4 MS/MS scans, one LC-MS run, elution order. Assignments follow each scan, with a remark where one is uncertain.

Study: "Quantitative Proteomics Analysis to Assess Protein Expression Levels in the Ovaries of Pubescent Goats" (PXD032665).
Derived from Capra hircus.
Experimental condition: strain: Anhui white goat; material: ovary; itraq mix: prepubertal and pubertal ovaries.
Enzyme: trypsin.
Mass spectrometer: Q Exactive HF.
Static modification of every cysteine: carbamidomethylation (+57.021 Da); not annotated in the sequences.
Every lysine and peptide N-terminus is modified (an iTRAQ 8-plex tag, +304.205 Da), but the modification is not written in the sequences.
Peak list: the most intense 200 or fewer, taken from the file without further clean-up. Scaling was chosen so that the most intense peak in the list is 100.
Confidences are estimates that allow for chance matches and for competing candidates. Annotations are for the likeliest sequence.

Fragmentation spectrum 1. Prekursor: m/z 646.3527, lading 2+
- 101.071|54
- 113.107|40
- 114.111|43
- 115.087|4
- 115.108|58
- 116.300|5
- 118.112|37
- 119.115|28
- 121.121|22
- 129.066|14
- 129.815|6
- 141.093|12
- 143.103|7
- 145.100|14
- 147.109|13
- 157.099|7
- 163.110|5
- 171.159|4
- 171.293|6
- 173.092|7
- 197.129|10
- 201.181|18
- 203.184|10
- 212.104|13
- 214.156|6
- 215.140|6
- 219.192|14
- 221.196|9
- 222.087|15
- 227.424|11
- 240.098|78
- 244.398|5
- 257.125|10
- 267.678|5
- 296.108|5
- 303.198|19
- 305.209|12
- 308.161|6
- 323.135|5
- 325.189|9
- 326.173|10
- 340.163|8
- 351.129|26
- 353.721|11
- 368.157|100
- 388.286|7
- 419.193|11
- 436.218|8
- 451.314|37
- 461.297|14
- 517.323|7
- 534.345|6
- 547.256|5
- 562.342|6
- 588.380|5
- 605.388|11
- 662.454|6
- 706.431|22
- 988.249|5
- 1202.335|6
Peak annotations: none
Shortlist: unknown

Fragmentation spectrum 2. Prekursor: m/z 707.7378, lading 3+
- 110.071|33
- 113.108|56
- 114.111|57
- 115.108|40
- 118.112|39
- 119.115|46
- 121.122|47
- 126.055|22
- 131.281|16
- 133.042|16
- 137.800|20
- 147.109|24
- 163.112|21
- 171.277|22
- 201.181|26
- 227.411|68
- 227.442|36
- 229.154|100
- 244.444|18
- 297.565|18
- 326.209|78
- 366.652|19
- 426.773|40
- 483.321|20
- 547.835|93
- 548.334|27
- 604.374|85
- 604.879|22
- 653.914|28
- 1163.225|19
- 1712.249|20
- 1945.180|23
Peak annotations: y2 229.15, y3 326.21, b2^2 426.77, b3^2 483.32, b4^2 547.84, b5^2 604.37, b6^2 653.91, immonium C(cam) 133.04, reporter ion 113.11, reporter ion 114.11, reporter ion 115.11, reporter ion 118.11, reporter ion 119.12, reporter ion 121.12, b4^2 isotope 548.33, b5^2 isotope 604.88
Shortlist:
#1 KDLEIVLCSEPPL | very strong, 98%
Mods: only the fixed ones
Error: -4.6 ppm

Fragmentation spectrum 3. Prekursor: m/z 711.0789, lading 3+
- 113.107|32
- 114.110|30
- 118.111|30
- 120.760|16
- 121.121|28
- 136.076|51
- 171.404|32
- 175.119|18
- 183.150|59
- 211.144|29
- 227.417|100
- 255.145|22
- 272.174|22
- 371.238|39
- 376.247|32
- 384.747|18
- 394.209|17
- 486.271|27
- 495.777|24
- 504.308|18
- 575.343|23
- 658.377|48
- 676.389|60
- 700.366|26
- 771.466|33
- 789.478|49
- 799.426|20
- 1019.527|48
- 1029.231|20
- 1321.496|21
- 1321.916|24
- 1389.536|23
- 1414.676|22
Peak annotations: y1 175.12, y2 272.17, y3 371.24, y4 486.27, y6 700.37, y7 799.43, y9 1019.53, b1 376.25, b2 504.31, b3 575.34, b4 676.39, b5 789.48, y2-17 255.15, b4-18 658.38, b5-18 771.47, internal-IP-28 183.15, internal-IP 211.14, immonium Y 136.08, reporter ion 113.11, reporter ion 114.11, reporter ion 118.11, reporter ion 121.12
Shortlist:
#1 AQATIPLLGYVVDDVPR | strong, 90%
Mods: only the fixed ones
Error: +7.4 ppm

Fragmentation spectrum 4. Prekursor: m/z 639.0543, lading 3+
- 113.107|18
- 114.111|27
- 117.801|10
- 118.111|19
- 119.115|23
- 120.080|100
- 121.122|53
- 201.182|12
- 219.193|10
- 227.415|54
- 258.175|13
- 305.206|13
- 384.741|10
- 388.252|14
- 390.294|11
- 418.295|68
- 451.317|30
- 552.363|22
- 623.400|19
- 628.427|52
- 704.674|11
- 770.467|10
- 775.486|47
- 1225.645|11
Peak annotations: y1 451.32, y2 552.36, y3 623.40, y4 770.47, b1 418.30, b3 628.43, reporter ion 113.11, reporter ion 114.11, reporter ion 118.11, reporter ion 119.12, reporter ion 121.12
Shortlist:
#1 LPIFIADAFATK | strong, 95%
Mods: only the fixed ones
Error: -1.5 ppm
Protein match: Phenazine biosynthesis like protein domain containing (PBLD, A0A452EIA6)
Position in protein: 3-14
Species: Capra hircus